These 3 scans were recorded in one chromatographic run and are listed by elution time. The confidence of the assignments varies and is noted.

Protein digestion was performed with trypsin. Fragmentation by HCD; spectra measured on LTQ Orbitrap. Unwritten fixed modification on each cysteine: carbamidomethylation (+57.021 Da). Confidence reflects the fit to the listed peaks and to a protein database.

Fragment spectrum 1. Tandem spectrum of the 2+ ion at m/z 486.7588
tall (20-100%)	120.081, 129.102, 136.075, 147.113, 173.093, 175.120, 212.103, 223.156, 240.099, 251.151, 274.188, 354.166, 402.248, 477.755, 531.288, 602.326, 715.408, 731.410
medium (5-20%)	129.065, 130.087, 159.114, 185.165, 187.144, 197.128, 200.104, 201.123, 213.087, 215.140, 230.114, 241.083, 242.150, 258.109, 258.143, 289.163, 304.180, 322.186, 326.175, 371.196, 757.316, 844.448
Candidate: QEIAEINR
Certainty: confident, 99%
Calculated mass: 971.5036 Da | Explained intensity: 44%
Peak identities:
* 175.120 = y1
* 289.163 = y2
* 402.248 = y3
* 531.288 = y4
* 602.326 = y5
* 715.408 = y6
* 844.448 = y7
* 258.109 = b2
* 371.196 = b3
* 240.099 = b2-H2O
* 241.083 = b2-NH3
* 354.166 = b3-NH3
* 230.114 = a2
* 477.755 = prec-H2O(2+)

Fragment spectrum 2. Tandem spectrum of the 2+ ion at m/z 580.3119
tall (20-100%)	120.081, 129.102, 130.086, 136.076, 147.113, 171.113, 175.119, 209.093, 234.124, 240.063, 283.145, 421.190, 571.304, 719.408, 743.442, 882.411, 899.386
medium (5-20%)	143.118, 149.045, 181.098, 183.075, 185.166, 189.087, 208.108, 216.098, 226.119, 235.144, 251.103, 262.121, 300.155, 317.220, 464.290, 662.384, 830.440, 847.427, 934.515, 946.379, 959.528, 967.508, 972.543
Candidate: QPSQGPTFGIK
Certainty: probable, 95%
Calculated mass: 1158.6033 Da | Explained intensity: 52%
Peak identities:
* 147.113 = y1
* 317.220 = y3
* 464.290 = y4
* 662.384 = y6
* 719.408 = y7
* 934.515 = y9
* 226.119 = b2
* 129.102 = y1-H2O
* 130.086 = y1-NH3
* 830.440 = y8-NH3
* 208.108 = b2-H2O
* 209.093 = b2-NH3
* 882.411 = b9-H2O
* 571.304 = prec-H2O(2+)
* 143.118 = int(GI-CO)
* 171.113 = int(GI)
* 216.098 = int(SQ)
* 120.081 = F immonium

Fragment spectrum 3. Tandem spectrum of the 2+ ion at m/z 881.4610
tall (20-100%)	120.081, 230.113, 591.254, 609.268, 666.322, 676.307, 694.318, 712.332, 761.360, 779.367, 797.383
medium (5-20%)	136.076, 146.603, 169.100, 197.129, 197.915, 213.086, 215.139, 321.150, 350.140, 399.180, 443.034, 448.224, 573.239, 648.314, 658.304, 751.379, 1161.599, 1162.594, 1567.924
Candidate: no reliable match